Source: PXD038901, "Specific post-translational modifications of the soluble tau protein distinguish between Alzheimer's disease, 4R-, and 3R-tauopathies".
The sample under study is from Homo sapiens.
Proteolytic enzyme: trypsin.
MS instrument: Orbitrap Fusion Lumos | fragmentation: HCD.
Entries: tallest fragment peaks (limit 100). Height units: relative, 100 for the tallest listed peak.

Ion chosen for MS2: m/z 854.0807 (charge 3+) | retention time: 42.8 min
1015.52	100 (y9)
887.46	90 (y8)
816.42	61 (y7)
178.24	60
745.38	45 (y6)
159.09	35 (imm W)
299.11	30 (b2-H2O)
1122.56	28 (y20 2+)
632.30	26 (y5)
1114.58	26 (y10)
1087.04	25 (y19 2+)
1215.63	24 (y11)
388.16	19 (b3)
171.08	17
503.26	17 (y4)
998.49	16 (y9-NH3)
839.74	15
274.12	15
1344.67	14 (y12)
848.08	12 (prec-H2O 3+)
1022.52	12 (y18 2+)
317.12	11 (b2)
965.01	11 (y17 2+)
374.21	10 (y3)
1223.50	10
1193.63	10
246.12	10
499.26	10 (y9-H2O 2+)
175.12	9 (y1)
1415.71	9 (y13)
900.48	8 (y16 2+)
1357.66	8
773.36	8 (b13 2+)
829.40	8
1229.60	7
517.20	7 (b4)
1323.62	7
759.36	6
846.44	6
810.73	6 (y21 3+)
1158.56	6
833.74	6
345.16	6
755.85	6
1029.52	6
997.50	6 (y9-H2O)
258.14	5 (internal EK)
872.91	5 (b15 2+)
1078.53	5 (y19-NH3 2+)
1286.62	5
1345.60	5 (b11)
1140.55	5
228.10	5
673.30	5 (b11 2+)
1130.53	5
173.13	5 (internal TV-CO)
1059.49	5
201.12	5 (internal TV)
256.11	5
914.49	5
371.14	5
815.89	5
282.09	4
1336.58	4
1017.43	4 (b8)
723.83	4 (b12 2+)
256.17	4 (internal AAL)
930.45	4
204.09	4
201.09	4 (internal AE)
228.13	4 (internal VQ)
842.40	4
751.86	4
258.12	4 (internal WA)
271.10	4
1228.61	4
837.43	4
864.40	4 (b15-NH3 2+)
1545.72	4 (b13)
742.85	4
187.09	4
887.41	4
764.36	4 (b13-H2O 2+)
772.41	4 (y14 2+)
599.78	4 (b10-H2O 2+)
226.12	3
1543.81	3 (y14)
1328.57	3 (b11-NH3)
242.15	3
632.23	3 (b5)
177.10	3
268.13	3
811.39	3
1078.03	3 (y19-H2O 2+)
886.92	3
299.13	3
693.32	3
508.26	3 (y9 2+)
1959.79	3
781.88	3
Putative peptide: (carb)-SWAEDEKQKAETVQAALEEAQR
How sure: highly likely, 85%
Mods: carbamylation on the N-terminus
Formula: C107H170N32O41
Calculated monoisotopic mass: 2559.2201 Da
Precursor mass error: +0.1 ppm
Share of listed intensity explained: 70%
Bonds covered: 19 of 21
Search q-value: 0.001
From protein: Laminin subunit beta-2 (LAMB2, P55268)
Location: 1595-1616
Species: Homo sapiens
Measured neutral mass: 2559.220 Da
Order taken from the database: K7-Q8, A20-Q21